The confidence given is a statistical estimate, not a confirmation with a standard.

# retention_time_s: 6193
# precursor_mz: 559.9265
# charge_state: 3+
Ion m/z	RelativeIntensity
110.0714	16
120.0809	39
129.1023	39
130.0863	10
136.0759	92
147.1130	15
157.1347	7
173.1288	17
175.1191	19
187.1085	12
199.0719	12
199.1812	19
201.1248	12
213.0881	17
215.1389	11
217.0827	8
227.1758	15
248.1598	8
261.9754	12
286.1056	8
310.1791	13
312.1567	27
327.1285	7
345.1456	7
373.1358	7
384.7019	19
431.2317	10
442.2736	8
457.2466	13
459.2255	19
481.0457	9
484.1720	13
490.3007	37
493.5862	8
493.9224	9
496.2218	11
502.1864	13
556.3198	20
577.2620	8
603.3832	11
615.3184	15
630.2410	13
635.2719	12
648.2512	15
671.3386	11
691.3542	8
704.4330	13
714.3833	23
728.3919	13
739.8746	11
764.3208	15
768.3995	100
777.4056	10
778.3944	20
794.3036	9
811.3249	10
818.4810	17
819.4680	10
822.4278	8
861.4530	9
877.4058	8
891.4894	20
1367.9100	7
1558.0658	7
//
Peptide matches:
* ESSSEQYVPDVFYK (99%)
Modified residues: none
Chemical formula: C76H108N16O27
Calculated mass: 1676.7570 Da
Precursor mass error: +0.4 ppm
Share of listed intensity explained: 51%
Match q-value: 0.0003
From protein: Nuclear protein localization protein 4 homolog (NPLOC4, Q8TAT6)
Residues: 414-427
Species: Homo sapiens
Order not fixed by the main ion series: E1-S2, S3-Q6
Ions assigned: y1 147.1130, y2 310.1791, y3 457.2466, y4 556.3198, y5 671.3386, y6 768.3995, y6 2+ 384.7019, b2 217.0827, b6 648.2512, b7 811.3249, y1-H2O 129.1023, y1-NH3 130.0863, b2-H2O 199.0719, b3-H2O 286.1056, b4-H2O 373.1358, b5-H2O 502.1864, b6-H2O 630.2410, b7-NH3 794.3036, internal PD 213.0881, internal VPD 312.1567, internal PDVF 459.2255, Imm-F 120.0809, Imm-Y 136.0759

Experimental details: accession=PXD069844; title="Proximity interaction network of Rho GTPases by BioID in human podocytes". The biological material was derived from Homo sapiens. Recorded for this sample: material: immortalized podocytes, streptavidin pulldown; treatment: BioID bait Cdc42; genotype: wild type. Digest: trypsin. MS instrument: Orbitrap Fusion.